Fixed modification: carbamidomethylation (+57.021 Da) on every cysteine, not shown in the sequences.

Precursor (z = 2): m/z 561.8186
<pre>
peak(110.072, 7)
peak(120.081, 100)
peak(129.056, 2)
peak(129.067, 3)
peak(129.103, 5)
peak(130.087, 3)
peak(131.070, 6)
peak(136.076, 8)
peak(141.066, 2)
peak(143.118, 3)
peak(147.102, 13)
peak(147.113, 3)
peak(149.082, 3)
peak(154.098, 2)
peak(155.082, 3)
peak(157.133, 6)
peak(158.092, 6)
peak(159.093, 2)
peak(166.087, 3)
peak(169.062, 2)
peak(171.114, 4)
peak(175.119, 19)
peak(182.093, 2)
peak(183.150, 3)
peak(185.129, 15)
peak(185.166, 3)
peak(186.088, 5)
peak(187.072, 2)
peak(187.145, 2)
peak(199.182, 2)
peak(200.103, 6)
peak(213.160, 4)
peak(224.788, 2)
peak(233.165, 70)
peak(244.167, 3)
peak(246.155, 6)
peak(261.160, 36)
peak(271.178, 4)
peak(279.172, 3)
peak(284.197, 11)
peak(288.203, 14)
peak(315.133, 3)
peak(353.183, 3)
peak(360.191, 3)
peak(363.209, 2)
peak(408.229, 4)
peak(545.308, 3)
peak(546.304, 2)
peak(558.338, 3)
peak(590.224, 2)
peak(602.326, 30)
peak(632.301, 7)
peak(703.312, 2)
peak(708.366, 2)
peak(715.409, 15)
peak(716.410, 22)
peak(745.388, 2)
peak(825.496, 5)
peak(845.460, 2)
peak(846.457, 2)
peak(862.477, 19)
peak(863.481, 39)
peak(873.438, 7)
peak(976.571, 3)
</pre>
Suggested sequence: FLFLGQEIR
ID confidence: near certain
Next best: none
Modifications: none; Calculated monoisotopic mass: 1121.6233 Da; Error: -0.6 ppm; Share of listed intensity explained: 58%; Cleavages seen: 6 of 8; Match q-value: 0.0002; Source protein: Dynein-1-beta heavy chain, flagellar inner arm I1 complex (DHC10, Q9MBF8); Residues: 1928-1936; Protein's organism: Chlamydomonas reinhardtii
Annotation: 120.081 (imm(F)) | 143.118 (int LG-CO) | 158.092 (y1-NH3) | 171.114 (int LG) | 175.119 (y1) | 186.088 (int GQ) | 233.165 (a2) | 261.160 (b2) | 271.178 (y2-NH3) | 288.203 (y2) | 315.133 (int GQE) | 408.229 (b3) | 545.308 (y4) | 602.326 (y5) | 715.409 (y6) | 845.460 (y7-NH3) | 862.477 (y7)

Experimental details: The specimen is from Chlamydomonas reinhardtii. Conditions of this sample: strain: 21gr (CC-1690, mt+); genotype: wild type; material: cilia. Enzymatic digestion was performed using trypsin. MS2 spectra: HCD, acquired on Q Exactive HF.